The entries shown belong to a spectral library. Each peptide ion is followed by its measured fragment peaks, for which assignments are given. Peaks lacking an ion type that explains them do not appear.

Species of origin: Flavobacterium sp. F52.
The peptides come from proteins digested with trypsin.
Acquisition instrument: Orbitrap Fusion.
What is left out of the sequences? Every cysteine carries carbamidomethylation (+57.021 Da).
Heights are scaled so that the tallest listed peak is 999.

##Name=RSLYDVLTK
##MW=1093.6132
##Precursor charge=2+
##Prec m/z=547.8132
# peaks
248.162  92 y2; 361.245  67 y3; 424.234  26 b7++; 460.309  143 y4; 474.760  82 b8++; 520.289  44 b4;
538.808  128 parent-H2O++; 539.308  224 parent-NH3++; 617.301  20 b5-H2O; 618.284  80 b5-NH3; 635.312  999 b5; 706.385  52 a6;
734.380  717 b6; 819.471  173 a7; 847.465  578 b7; 920.521  37 a8; 930.502  29 b8-H2O; 948.511  118 b8
$$$$
Probability correct: 99%

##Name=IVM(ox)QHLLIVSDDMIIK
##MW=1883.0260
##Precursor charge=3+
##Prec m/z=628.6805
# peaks
369.701  174 b6++; 411.203  95 y7++; 413.159  120 int M(ox)QH; 426.240  447 b7++; 449.131  150 int SDDM; 504.320  137 y4;
526.244  200 int M(ox)QHL; 561.317  93 b5-CH4SO; 597.315  144 a5; 625.315  299 b5; 698.898  68 y12++; 734.373  298 y6;
738.398  493 b6; 762.924  73 y13++; 763.424  122 y13++ M+1; 821.406  999 y7; 836.440  653 y14++; 851.478  682 b7;
885.976  417 y15++; 920.473  809 y8; 964.566  187 b8; 965.562  194 b8 M+1
$$$$
Probability correct: 99%

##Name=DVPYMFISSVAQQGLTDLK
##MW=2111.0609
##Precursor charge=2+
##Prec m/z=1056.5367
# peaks
312.158  60 b3; 392.161  219 int PYM; 447.225  96 a4; 475.215  65 b4; 476.267  139 y4; 539.229  67 int PYMF;
606.258  403 b5; 646.376  221 y6; 739.351  61 int PYMFIS; 753.332  383 b6; 753.917  74 y14++; 774.435  103 y7;
866.412  229 b7; 902.493  110 y8; 940.493  82 y17-H2O++; 940.980  186 y17-NH3++; 949.491  999 y17++; 973.533  310 y9;
1048.026  57 parent-NH3++; 1159.633  93 y11; 1246.661  127 y12; 1506.826  62 y14
$$$$
Probability correct: 99%

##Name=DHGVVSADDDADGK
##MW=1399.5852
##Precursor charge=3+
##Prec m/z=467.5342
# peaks
253.093  105 b2; 301.151  44 y3-H2O; 310.116  199 b3; 319.161  198 y3; 346.087  61 int DDD; 372.187  110 y4-H2O;
381.185  232 a4; 390.194  48 y4; 409.183  686 b4; 417.122  70 int ADDD; 461.859  47 parent-NH3+++; 480.253  89 a5;
505.225  274 y5; 508.251  581 b5; 577.268  546 b6-H2O; 595.283  451 b6; 620.252  400 y6; 666.325  103 b7;
717.268  80 y7-H2O; 735.277  999 y7; 806.320  120 y8; 878.366  51 b9-H2O
$$$$
Probability correct: 99%